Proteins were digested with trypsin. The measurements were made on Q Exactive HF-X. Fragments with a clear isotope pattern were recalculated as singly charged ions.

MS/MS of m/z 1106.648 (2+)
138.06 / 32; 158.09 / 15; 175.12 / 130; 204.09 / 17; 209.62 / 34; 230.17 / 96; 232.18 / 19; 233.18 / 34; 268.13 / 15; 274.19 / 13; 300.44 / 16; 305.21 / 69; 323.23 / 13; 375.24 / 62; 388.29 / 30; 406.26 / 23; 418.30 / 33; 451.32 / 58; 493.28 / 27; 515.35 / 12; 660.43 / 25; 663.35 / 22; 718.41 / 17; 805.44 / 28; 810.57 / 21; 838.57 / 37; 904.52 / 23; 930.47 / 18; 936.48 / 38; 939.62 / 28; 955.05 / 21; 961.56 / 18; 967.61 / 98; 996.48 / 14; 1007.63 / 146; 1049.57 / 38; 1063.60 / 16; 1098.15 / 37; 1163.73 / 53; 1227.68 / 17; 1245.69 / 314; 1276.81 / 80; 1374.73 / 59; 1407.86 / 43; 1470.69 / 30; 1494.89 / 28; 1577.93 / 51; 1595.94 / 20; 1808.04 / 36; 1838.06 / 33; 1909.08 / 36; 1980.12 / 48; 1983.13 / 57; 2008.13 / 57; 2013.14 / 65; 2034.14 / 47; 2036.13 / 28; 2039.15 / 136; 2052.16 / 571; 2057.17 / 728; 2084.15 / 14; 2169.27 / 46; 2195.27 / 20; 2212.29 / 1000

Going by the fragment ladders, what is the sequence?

Precursor record: m/z 1106.648 | charge 2+ | neutral mass 2211.281 Da.

y ladder as read from the C-terminus, with water plus a proton (19.018) as the base:
y1 175.12: +156.10 = R
y2 274.19: +99.07 = V
y3 375.24: +101.05 = T
y ion 718.41: +343.17 = unidentified residues
y ion 805.44: +87.03 = S
y ion 936.48: +131.04 = M
y ion 1049.57: +113.09 = L/I
y ion 1245.69: +196.12 = perhaps P + V (order unknown)
y ion 1374.73: +129.04 = E
MH+ exceeds the last y ion by 837.56, corresponding to perhaps K(+304.21) + T, after taking off the terminal +304.21 (order unknown)

b-ion series, N-terminus onward, starting at 1.007 (a proton):
b1 406.26: +405.25 = T with the terminal +304.21
b2 838.57: +432.31 = K(+304.21)
b3 967.61: +129.04 = E
b5 1163.73: +196.12 = perhaps P + V (order unknown)
b6 1276.81: +113.08 = L/I
b7 1407.86: +131.05 = M
b8 1494.89: +87.03 = S
b9 1595.94: +101.05 = T
b11 1838.06: +242.12 = perhaps E + L/I, or N + Q (order unknown)
From the last b ion up to MH+ less water: 356.22 = unidentified residues

Together the steps give [TMTpro]-TK[TMTpro]E{196.12}LMST{242.12}TVR, with each open stretch written as its mass. L = Leu or Ile.

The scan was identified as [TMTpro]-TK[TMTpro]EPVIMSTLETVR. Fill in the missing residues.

196.12: PV, 196.121 by calculation
242.12: LE, 242.127 by calculation
The whole peptide comes to 2211.279 Da, against 2211.281 measured.

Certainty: 99%
Fragment annotation:
158.09 → y1-NH3
175.12 → y1
274.19 → y2
305.21 → tag ion
375.24 → y3
406.26 → b1
718.41 → y6
805.44 → y7
810.57 → a2
838.57 → b2
936.48 → y8
939.62 → a3
967.61 → b3
1049.57 → y9
1098.15 → p-NH3^2
1163.73 → b5
1227.68 → y11-H2O
1245.69 → y11
1276.81 → b6
1374.73 → y12
1407.86 → b7
1494.89 → b8
1577.93 → b9-H2O
1595.94 → b9
1838.06 → b11
2212.29 → p